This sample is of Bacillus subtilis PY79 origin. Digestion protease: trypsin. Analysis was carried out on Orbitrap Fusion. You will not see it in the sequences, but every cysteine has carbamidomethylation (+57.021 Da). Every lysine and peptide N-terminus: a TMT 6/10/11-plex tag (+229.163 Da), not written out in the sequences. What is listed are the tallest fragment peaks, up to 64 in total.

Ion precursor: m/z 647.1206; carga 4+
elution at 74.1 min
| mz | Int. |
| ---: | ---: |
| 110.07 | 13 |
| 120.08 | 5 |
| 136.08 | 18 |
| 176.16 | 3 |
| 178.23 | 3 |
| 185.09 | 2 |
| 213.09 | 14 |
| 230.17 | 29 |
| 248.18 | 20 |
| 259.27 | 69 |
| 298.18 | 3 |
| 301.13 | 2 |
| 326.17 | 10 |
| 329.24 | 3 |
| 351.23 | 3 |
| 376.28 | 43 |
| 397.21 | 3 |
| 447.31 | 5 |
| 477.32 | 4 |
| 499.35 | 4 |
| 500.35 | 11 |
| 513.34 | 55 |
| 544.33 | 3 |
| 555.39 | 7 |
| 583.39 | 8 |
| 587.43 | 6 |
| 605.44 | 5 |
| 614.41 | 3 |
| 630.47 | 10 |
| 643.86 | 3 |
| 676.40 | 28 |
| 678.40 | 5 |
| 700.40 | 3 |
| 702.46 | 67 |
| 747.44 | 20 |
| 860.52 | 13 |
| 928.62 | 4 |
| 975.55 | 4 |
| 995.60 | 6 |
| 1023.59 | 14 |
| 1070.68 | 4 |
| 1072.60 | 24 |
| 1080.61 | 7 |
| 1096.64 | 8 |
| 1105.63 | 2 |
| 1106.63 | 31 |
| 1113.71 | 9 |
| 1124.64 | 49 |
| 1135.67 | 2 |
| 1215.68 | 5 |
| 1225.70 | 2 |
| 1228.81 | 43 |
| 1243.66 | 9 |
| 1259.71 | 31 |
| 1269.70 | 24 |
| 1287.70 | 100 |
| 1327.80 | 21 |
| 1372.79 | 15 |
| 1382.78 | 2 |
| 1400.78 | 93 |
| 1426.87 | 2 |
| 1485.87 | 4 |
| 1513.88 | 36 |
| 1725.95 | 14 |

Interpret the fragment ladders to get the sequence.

Precursor (4+) at m/z 647.1206: neutral mass 2584.453 Da.

y ions in order from the C-terminus, measured from water plus a proton (19.018):
y1 376.28: +357.26 = K(+229.16)
y2 513.34: +137.06 = H
y3 676.40: +163.06 = Y
y4 747.44: +71.04 = A
y6 975.55: +228.11 = possibly D + L/I, or E + V, or M + P (order not shown)
y7 1072.60: +97.05 = P
From the end of the y ladder to the whole peptide (MH+): 1512.86 = an unresolved gap

Start at 1.007 (a proton) and follow the b series from the N-terminus:
b1 587.43: +586.42 = K(+229.16) with the terminal +229.16
b2 702.46: +115.03 = D
b4 860.52: +158.06 = possibly A + S, or G + T (order not shown)
b5 1023.59: +163.07 = Y
b6 1124.64: +101.05 = T
b7 1287.70: +163.06 = Y
b8 1400.78: +113.08 = L/I
b9 1513.88: +113.10 = L/I
b11 1725.95: +212.07 = possibly D + P (order not shown)

From b 1725.95, y 975.55 and the neutral mass: 115.03 = D
From b 1725.95, y 747.44 and the neutral mass: 113.08 = L/I

That gives KD(158.06 Da)YTYLLPDLAYHK; these steps do not settle the rest. L is written for L/I.

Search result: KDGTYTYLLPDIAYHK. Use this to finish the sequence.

GT accounts for the 158.06 gap (calc. 158.069).
The peptide's calculated mass is 2584.451 Da.

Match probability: 99%
Labelled peaks: 110.07 (imm. H), 136.08 (imm. Y), 185.09 (internal PD-CO), 213.09 (internal PD), 230.17 (tag ion), 301.13 (internal YH), 326.17 (internal LPD), 376.28 (y1), 397.21 (internal PDIA), 513.34 (y2), 587.43 (b1), 676.40 (y3), 702.46 (b2), 747.44 (y4), 860.52 (b4), 975.55 (y6), 995.60 (a5), 1023.59 (b5), 1072.60 (y7), 1096.64 (a6), 1106.63 (b6-H2O), 1124.64 (b6), 1259.71 (a7), 1269.70 (b7-H2O), 1287.70 (b7), 1372.79 (a8), 1382.78 (b8-H2O), 1400.78 (b8), 1485.87 (a9), 1513.88 (b9), 1725.95 (b11)